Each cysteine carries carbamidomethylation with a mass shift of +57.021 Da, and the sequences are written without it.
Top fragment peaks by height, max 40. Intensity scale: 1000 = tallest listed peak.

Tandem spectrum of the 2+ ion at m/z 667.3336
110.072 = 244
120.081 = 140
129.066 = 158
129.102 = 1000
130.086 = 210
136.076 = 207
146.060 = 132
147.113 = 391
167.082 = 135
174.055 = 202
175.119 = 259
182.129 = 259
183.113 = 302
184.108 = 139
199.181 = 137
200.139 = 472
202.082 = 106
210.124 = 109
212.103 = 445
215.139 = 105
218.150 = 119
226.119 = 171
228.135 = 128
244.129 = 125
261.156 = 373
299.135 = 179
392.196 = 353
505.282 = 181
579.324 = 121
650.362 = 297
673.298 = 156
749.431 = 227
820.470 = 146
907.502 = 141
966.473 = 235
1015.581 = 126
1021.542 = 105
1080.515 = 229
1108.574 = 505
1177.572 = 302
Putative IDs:
* GVPNSCTLIMNK, probability 99%
Calculated monoisotopic mass: 1332.6530 Da
Backbone bonds with an ion: 7 of 11
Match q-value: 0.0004
Observed mass: 1332.653 Da
Stretches of unproven order: G1-V2, S5-L8
Assignments:
  129.102 a2
  130.086 y1-17
  147.113 y1
  244.129 y2-17
  261.156 y2
  299.135 internal PNS
  392.196 y3
  505.282 y4
  673.298 internal PNSCTL
  966.473 y8
  1080.515 y9
  1177.572 y10

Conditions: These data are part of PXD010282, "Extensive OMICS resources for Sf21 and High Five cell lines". The study's record names Spodoptera frugiperda and Trichoplusia ni. The sample: strain: Sf21; material: cells; extract: tryptic peptides, high pH reversed-phase prefractionated; method: MaxQuant Andromeda peak list, HCD FTMS. For digestion, trypsin was used. Where isotope peaks gave a fragment's charge, it was converted to its singly charged m/z.